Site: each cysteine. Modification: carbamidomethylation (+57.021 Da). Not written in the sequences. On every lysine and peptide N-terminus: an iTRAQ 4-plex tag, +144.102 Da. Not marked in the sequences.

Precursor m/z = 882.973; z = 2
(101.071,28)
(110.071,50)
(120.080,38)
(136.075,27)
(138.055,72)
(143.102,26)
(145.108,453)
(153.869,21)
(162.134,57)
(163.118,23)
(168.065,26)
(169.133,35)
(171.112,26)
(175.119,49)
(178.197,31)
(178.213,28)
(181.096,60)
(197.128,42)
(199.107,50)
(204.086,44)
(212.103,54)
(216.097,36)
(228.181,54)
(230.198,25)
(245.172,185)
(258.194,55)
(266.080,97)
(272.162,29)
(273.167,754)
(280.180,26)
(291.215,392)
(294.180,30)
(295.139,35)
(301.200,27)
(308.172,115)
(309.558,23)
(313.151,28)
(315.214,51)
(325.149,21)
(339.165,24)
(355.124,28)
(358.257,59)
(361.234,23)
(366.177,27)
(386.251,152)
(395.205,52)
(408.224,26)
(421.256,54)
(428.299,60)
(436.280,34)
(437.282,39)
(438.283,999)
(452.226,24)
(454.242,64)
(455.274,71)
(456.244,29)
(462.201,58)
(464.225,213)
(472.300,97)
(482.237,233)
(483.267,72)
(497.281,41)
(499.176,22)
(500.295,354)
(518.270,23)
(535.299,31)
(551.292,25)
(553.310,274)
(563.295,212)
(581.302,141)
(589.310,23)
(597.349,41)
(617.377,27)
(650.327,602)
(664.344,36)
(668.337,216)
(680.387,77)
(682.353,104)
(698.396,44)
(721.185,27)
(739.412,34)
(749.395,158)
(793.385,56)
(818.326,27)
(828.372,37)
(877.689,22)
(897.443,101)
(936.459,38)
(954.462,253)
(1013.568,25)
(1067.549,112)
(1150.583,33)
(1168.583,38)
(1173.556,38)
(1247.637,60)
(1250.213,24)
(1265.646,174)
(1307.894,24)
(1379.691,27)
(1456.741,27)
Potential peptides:
- QINPTLGSQEDFK (near certain)
Calculated mass: 1763.9297 Da
Bond coverage: 11 of 12
From protein: Amino acid transporter heavy chain SLC3A2 (Slc3a2, P10852)
Protein positions: 172-184
Observed mass: 1763.931 Da
Order taken from the database: S8-Q9
Peak identities: 438.283 is y2; 273.167 is b1; 145.108 is cleaved tag; 291.215 is y1; 500.295 is b3; 553.310 is y3; 954.462 is y7; 245.172 is a1; 1265.646 is y10; 386.251 is b2; 1067.549 is y8; 682.353 is y4; 897.443 is y6; 472.300 is a3; 680.387 is b5-H2O; 483.267 is b3-NH3; 181.096 is int. PT-H2O; 1247.637 is y10-H2O; 358.257 is a2; 793.385 is y5-NH3; 212.103 is int. NP; 421.256 is y2-NH3; 199.107 is int. PT; 698.396 is b5; 597.349 is b4; 936.459 is y7-H2O; 120.080 is imm. F; 664.344 is y4-H2O; 216.097 is int. SQ; 295.139 is int. NPT-H2O; 1150.583 is y9-H2O; 535.299 is y3-H2O; 272.162 is int. TLG; 456.244 is int. PTLGS; 313.151 is int. NPT; 101.071 is imm. Q; 1379.691 is y11; 171.112 is int. LG

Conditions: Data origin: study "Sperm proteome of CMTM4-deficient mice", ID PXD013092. Taxonomy: Mus musculus. Conditions of this sample: material: sperm; itraq mix: Cmtm4 knockout and wild type. The digest was prepared with trypsin. These spectra were measured on Q Exactive.